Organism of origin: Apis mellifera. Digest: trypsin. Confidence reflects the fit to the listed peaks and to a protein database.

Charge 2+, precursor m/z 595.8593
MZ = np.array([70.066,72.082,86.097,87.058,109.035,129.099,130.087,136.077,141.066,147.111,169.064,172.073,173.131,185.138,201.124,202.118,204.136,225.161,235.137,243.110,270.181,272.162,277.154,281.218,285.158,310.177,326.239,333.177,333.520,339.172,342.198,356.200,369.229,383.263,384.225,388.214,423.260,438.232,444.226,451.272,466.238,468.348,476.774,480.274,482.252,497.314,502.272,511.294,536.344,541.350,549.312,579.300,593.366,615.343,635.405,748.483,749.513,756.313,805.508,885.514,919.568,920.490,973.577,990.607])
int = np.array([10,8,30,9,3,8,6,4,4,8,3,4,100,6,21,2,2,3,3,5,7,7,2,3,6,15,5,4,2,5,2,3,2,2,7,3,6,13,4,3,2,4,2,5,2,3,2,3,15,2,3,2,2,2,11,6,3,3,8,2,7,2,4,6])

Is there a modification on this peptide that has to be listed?
No, none.

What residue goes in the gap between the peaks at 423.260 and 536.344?
The peaks are 113.084 apart, matching leucine or isoleucine (L/I) with residue mass 113.084.

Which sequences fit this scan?
SLANGIVLLYK - secure, 99%

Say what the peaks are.
mz,ion
173.131,a2
86.097,L/I immonium
201.124,b2
310.177,y2
536.344,y4
635.405,y5
87.058,N immonium
147.111,y1
805.508,y7
129.099,y1-H2O
72.082,V immonium
272.162,b3
270.181,int. GIV
919.568,y8
384.225,int. NGIV
423.260,y3
285.158,int. NGI
130.087,y1-NH3
990.607,y9
748.483,y6
243.110,int. ANG
326.239,int. IVL
172.073,int. NG
973.577,y9-NH3
136.077,Y immonium
383.263,int. GIVL
277.154,int. LY

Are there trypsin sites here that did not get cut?
None were missed.

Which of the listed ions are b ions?
b2 and b3.

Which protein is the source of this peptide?
Dihydrolipoyl dehydrogenase (LOC102655391, A0A7M7MTH1), residues 130 to 140.

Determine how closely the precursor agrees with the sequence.
Calculation gives m/z 595.8608, hence an error of -2.5 ppm.